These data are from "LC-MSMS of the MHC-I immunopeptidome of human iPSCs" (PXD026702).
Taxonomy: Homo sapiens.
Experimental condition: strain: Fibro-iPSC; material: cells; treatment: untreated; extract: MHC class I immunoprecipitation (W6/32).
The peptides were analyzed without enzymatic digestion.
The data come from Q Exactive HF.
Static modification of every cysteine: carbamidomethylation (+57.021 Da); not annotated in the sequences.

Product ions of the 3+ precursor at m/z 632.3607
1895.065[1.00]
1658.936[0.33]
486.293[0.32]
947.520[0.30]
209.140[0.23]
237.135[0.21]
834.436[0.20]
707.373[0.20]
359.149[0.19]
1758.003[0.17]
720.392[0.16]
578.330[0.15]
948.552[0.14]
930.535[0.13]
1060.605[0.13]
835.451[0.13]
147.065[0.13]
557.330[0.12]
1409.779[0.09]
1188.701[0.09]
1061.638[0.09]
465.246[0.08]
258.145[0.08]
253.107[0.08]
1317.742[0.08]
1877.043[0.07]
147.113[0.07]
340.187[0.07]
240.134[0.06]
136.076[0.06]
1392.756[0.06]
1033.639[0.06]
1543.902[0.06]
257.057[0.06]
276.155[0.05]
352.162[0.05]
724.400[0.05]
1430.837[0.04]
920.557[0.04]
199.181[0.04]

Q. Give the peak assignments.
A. 147.113: y1; 276.155: y2; 486.293: y4; 557.330: y5; 720.392: y6; 834.436: y7; 947.520: y8; 1060.605: y9; 1188.701: y10; 1317.742: y11; 1430.837: y12; 1543.902: y13; 1658.936: y14; 1758.003: y15; 237.135: b2; 352.162: b3; 465.246: b4; 578.330: b5; 707.373: b6; 948.552: b8; 1061.638: b9; 1409.779: b12; 258.145: y2-H2O; 930.535: b8-H2O; 1392.756: b12-NH3; 209.140: a2; 920.557: a8; 1033.639: a9; 1895.065: p; 340.187: int. PLE; 136.076: imm Y

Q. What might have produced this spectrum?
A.
1. HVDLIEKLLNYAPLEK - 99%

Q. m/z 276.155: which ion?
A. You are looking at y2 at m/z 276.155, which corresponds to the last 2 residues (EK), charge 1+.